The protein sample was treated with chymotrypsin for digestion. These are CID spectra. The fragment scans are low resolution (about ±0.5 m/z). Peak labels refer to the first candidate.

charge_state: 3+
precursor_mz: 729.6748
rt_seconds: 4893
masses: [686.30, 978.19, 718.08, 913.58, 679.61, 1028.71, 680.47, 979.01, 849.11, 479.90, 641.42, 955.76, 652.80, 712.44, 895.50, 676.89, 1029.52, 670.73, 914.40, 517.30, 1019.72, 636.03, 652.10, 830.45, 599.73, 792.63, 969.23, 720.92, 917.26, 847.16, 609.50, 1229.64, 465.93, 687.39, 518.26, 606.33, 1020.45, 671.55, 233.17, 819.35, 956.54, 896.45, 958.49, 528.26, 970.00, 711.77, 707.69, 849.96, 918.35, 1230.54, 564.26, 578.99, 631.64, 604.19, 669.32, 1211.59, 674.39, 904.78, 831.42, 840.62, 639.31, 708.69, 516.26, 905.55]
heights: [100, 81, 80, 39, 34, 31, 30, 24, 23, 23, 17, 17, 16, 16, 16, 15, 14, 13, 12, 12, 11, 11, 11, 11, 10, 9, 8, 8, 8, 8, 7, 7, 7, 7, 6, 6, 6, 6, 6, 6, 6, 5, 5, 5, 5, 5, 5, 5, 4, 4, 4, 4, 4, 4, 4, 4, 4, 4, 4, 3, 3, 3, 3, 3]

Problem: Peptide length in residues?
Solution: Residues: 19.

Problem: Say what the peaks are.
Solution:
- 233.17: y2 +TL
- 604.19: y5 +LEE
- 830.45: y7 +PE
- 917.26: y8 +S
- 1229.64: y11 +PTN
- 958.49: b8
- 479.90: b8^2
- 528.26: b9^2 +P
- 578.99: b10^2 +T
- 636.03: b11^2 +N
- 679.61: b12^2 +S
- 792.63: b14^2 +PE
- 849.11: b15^2 +L
- 913.58: b16^2 +E
- 978.19: b17^2 +E
- 1028.71: b18^2 +T
- 1211.59: y11-18
- 712.44: b6-18
- 969.23: b17-18^2
- 1019.72: b18-18^2
- 670.73: b12-18^2 or b12-17^2
- 831.42: y7+i
- 918.35: y8+i
- 1230.54: y11+i

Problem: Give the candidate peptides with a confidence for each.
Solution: {"C[Carbamidomethyl]VGC[Carbamidomethyl]PRDIPTNSPELEETL": 0.99}

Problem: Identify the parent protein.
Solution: Kininogen-1 (KNG1, P01042), residues 264 to 282.

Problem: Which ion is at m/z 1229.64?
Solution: For m/z 1229.64, the assignment is y11: the last 11 residues (PTNSPELEETL), charge 1+.

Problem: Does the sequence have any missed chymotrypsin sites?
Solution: 1, on the C-terminal side of L15.